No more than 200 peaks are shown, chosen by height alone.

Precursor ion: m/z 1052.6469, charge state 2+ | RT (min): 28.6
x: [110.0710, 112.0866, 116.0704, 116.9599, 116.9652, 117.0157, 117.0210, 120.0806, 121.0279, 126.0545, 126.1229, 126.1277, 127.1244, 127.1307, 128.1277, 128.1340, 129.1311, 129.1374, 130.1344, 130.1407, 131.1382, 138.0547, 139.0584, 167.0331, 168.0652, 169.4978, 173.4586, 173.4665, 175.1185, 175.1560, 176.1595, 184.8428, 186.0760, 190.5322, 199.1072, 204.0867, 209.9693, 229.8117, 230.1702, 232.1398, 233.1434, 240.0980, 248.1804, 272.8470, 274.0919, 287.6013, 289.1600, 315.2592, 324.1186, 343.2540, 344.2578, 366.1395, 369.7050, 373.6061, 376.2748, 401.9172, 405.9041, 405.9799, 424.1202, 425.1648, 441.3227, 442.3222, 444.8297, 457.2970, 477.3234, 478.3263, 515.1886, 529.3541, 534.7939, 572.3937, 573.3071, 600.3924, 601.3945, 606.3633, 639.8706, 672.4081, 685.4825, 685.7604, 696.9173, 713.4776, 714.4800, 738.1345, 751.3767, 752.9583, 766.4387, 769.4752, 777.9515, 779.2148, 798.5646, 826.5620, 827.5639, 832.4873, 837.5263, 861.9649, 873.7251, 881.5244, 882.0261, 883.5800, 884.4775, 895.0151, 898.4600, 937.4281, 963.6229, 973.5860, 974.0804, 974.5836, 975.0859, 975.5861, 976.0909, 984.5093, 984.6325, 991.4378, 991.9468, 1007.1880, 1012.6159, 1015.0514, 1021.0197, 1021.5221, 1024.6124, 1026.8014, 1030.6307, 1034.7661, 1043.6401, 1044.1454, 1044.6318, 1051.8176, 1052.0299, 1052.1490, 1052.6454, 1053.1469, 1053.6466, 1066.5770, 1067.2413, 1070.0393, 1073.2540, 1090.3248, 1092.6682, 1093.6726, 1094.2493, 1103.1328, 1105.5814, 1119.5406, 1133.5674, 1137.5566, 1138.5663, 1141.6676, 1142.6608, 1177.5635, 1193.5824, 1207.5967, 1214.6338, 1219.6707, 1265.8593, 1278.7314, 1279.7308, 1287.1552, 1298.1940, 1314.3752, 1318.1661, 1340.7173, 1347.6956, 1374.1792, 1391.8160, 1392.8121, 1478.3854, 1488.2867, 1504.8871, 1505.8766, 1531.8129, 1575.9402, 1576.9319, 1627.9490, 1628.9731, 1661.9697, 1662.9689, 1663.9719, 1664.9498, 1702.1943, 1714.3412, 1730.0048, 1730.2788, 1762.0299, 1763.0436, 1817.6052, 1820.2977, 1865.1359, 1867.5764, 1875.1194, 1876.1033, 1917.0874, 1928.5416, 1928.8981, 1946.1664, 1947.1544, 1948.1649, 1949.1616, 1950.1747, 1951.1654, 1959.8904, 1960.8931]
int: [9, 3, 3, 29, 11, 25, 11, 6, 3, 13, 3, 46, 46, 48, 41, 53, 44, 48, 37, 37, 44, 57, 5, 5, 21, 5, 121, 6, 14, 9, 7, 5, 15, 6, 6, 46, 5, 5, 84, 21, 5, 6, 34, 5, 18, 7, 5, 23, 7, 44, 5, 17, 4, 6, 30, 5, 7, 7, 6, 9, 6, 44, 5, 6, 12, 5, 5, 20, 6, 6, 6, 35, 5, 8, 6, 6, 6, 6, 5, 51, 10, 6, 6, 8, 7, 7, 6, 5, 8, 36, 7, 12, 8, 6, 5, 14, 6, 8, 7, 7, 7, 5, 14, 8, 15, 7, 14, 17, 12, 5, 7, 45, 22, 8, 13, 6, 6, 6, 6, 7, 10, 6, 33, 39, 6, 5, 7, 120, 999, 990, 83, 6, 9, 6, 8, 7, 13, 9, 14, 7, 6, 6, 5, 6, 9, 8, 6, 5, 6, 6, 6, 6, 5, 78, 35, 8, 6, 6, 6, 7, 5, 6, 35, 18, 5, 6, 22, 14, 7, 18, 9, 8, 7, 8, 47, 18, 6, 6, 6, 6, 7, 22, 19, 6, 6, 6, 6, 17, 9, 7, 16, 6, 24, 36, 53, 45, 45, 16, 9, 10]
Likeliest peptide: [+229.1629]-LVSALIGEEK[+229.1629]ETK[+229.1629], 99%
Molecular formula: C86[13C]12H169N18[15N]3O28
Calculated mass: 2103.2760 Da
Precursor mass error: +1.6 ppm
Share of listed intensity explained: 67%
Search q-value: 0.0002
Source protein: A-kinase anchor protein 4 (AKAP4, Q5JQC9)
Fragment ions: y1 at 376.2748, y2 at 477.3234, y3 at 606.3633, y4 at 963.6229, y5 at 1092.6682, y7 at 1278.7314, y7 2+ at 639.8706, y8 at 1391.8160, y9 at 1504.8871, y9 2+ at 752.9583, y10 at 1575.9402, y11 at 1662.9689, y12 at 1762.0299, y12 2+ at 881.5244, b1 at 343.2540, b2 at 442.3222, b3 at 529.3541, b4 at 600.3924, b5 at 713.4776, b6 at 826.5620, b7 at 883.5800, b8 at 1012.6159, b9 at 1141.6676, b11 at 1627.9490, a1 at 315.2592, a4 at 572.3937, a5 at 685.4825, a6 at 798.5646, a8 at 984.6325, p-H2O 2+ at 1043.6401, p 2+ at 1052.6454, whole tag at 230.1702, reporter at 126.1229, reporter at 126.1277, reporter at 127.1244, reporter at 127.1307, reporter at 128.1277, reporter at 128.1340, reporter at 129.1311, reporter at 129.1374, reporter at 130.1344, reporter at 130.1407, reporter at 131.1382, b1 isotope at 344.2578, y2 isotope at 478.3263, b4 isotope at 601.3945, b5 isotope at 714.4800, b6 isotope at 827.5639, y12 2+ isotope at 882.0261, p-H2O 2+ isotope at 1044.1454, p 2+ isotope at 1053.1469, p 2+ 2nd isotope at 1053.6466, y5 isotope at 1093.6726, y7 isotope at 1279.7308, y8 isotope at 1392.8121, y10 isotope at 1576.9319, y11 isotope at 1663.9719, y12 isotope at 1763.0436

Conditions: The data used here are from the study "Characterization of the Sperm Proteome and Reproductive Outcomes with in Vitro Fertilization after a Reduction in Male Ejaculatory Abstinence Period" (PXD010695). Organism of origin: Homo sapiens. Sample details: material: sperm from semen; clinical group: normal. Protease used: trypsin. The spectra come from Orbitrap Fusion, and fragmentation was by HCD.